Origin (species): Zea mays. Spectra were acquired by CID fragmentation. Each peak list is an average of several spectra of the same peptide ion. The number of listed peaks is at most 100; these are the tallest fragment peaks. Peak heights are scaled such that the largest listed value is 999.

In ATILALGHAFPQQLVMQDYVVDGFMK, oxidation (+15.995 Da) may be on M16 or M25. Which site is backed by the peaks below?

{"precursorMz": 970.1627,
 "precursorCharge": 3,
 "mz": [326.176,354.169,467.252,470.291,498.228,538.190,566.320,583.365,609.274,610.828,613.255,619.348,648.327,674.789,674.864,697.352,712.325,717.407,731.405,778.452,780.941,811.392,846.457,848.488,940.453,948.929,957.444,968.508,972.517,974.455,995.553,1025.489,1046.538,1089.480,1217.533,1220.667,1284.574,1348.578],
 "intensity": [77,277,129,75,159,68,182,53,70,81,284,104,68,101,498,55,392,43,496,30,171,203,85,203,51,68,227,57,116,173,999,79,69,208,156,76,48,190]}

There is a fit between y5 at 613.255, y6 at 712.325 and y9 at 1089.480 and M25, and none between y5 at 613.255, y6 at 712.325 and y9 at 1089.480 and M16. With the modification at M25, the peptide reads ATILALGHAFPQQLVMQDYVVDGFM[Oxidation]K.

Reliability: high, 99%
What each peak is: y4 at 498.228; y5 at 613.255; y6 at 712.325; y7 at 811.392; y8 at 974.455; y9 at 1089.480; y10 at 1217.533; y10^2+ at 609.274; y11 at 1348.578; y11^2+ at 674.789; y16^2+ at 957.444; b5 at 470.291; b6 at 583.365; b9 at 848.488; b10 at 995.553; b12 at 1220.667; b12^2+ at 610.828; b13^2+ at 674.864; b14^2+ at 731.405; b15^2+ at 780.941; b16^2+ at 846.457; y6-CH4SO at 648.327; y9-CH4SO at 1025.489; y11-CH4SO at 1284.574; y16-NH3^2+ at 948.929; int PQQ at 354.169; int PQQL at 467.252; int MQDY at 538.190; int PQQLV at 566.320; int PQQLVM at 697.352